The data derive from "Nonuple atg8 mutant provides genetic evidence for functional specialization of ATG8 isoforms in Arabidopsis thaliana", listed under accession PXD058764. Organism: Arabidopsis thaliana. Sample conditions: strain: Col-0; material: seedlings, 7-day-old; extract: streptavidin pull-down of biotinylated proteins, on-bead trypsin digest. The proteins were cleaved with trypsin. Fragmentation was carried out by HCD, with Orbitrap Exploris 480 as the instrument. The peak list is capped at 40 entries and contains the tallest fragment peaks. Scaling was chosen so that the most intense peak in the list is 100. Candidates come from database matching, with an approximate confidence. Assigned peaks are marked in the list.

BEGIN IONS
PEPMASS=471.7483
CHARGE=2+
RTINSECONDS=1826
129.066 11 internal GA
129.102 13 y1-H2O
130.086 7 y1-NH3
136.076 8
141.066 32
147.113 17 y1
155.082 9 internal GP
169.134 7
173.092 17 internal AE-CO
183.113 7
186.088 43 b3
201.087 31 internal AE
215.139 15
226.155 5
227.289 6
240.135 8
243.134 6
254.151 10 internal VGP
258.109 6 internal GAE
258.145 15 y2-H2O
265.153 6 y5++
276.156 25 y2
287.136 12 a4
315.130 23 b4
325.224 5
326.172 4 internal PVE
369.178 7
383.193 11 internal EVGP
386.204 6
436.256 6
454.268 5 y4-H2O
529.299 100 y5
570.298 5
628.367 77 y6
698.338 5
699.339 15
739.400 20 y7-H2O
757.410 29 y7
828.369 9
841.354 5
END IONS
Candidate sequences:
1. GGAEVGPVEK, probability 0.99
Molecular formula: C40H67N11O15; Calculated monoisotopic mass: 941.4818 Da; Bond coverage: 5 of 9; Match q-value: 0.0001; Residues the ladder does not order: G1-A3, G6-V8